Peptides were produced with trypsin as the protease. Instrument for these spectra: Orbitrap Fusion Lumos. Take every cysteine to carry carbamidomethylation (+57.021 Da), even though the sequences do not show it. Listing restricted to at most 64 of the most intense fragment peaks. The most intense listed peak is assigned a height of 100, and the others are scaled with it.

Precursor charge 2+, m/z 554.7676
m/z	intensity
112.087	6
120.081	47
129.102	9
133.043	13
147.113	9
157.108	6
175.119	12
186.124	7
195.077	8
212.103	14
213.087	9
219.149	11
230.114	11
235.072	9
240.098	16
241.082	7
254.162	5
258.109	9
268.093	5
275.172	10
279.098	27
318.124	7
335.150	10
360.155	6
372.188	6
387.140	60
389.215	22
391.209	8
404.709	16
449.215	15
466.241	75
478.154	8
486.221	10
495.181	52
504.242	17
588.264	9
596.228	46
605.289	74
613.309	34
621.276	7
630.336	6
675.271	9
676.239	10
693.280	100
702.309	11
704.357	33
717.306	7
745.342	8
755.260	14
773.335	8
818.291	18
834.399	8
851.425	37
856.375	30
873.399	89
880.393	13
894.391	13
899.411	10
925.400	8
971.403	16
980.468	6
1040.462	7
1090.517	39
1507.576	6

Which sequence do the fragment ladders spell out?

The precursor is at m/z 554.7676, its charge is 2+, and its neutral mass is 1107.521 Da.

y ladder from the C-terminus, baseline water + proton = 19.018:
y1 147.113: +128.095 = K
y 275.172: +128.059 = a gap (could be Q, or A + G, in either order)
y 389.215: +114.043 = N
y 704.357: +315.142 = an unread stretch
y 851.425: +147.068 = F
y 980.468: +129.043 = E
From the final y ion to the full peptide (MH+): 128.06 = Q

b ladder as read from the N-terminus, with a proton (1.007) as the base:
b2 258.109: +257.102 = a gap (could be A + W, or C(+57.02) + P, or E + Q, in either order)
b4 504.242: +246.133 = a gap (could be F + V, in either order)
b5 605.289: +101.047 = T

The complement of y 704.357 lies 99.06 from b 504.242: V
The complement of y 389.215 lies 115.03 from b 605.289: D

Reading, N- to C-terminus: QEFVTDN[gap 128.059]K (unresolved stretches are given as masses).

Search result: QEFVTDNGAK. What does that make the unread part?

128.059 Da is GA, whose residues add up to 128.059.
The peptide's calculated mass is 1107.520 Da.

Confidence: near certain
Peak labels: {"y1": 147.113, "y3": 275.172, "y4": 389.215, "y7": 704.357, "y8": 851.425, "y9": 980.468, "b2": 258.109, "b4": 504.242, "b5": 605.289, "y1-H2O": 129.102, "y4-NH3": 372.188, "y8-NH3": 834.399, "b2-H2O": 240.098, "b2-NH3": 241.082, "b5-NH3": 588.264, "b6-H2O": 702.309, "a2": 230.114, "Imm-F": 120.081}